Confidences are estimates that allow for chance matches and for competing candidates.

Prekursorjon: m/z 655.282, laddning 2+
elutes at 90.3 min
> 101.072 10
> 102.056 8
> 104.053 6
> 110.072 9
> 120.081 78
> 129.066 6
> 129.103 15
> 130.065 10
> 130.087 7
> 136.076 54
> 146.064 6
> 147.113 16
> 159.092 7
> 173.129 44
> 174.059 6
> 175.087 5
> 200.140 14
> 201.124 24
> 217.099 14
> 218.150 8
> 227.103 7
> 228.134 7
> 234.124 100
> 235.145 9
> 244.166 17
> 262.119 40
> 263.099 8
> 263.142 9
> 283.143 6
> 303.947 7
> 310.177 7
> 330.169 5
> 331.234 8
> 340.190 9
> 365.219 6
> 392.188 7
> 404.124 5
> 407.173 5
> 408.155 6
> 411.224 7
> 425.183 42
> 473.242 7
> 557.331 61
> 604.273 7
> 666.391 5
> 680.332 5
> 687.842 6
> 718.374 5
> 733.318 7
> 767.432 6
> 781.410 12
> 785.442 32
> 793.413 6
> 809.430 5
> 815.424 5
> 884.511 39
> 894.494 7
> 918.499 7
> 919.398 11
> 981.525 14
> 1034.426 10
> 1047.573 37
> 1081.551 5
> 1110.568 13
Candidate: GAFDWEMYYK, 99%
Modified residues: none | Chemical formula: C63H80N12O17S | Theoretical neutral mass: 1308.5485 Da | Backbone bonds with an ion: 8 of 9 | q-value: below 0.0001 | Neutral mass: 1308.549 Da
Fragment annotation:
> 101.072 10 a2
> 102.056 8 imm(E)
> 104.053 6 imm(M)
> 110.072 9 n/a
> 120.081 78 imm(F)
> 129.066 6 b2
> 129.103 15 y1-H2O
> 130.065 10 n/a
> 130.087 7 y1-NH3
> 136.076 54 imm(Y)
> 146.064 6 n/a
> 147.113 16 y1
> 159.092 7 imm(W)
> 173.129 44 n/a
> 174.059 6 n/a
> 175.087 5 n/a
> 200.140 14 n/a
> 201.124 24 n/a
> 217.099 14 n/a
> 218.150 8 n/a
> 227.103 7 n/a
> 228.134 7 n/a
> 234.124 100 n/a
> 235.145 9 n/a
> 244.166 17 n/a
> 262.119 40 n/a
> 263.099 8 n/a
> 263.142 9 n/a
> 283.143 6 n/a
> 303.947 7 n/a
> 310.177 7 y2
> 330.169 5 n/a
> 331.234 8 n/a
> 340.190 9 n/a
> 365.219 6 n/a
> 392.188 7 n/a
> 404.124 5 n/a
> 407.173 5 n/a
> 408.155 6 n/a
> 411.224 7 n/a
> 425.183 42 n/a
> 473.242 7 y3
> 557.331 61 n/a
> 604.273 7 y4
> 666.391 5 n/a
> 680.332 5 n/a
> 687.842 6 n/a
> 718.374 5 n/a
> 733.318 7 y5
> 767.432 6 n/a
> 781.410 12 n/a
> 785.442 32 n/a
> 793.413 6 n/a
> 809.430 5 n/a
> 815.424 5 n/a
> 884.511 39 n/a
> 894.494 7 n/a
> 918.499 7 n/a
> 919.398 11 y6
> 981.525 14 n/a
> 1034.426 10 y7
> 1047.573 37 n/a
> 1081.551 5 n/a
> 1110.568 13 n/a
Another precursor seems to contribute: SLESLDTSLFAK, charge 2, m/z 655.85; its peaks: 201.124 (b2), 218.150 (y2), 330.169 (b3), 365.219 (y3), 781.410 (y7), 894.494 (y8), 981.525 (y9), 1110.568 (y10)

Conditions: Organism: Mus musculus. Sample details: genotype: wild type; health: healthy. Protein cleavage by trypsin. For these measurements the instrument was Q Exactive HF-X and fragmentation was done by HCD.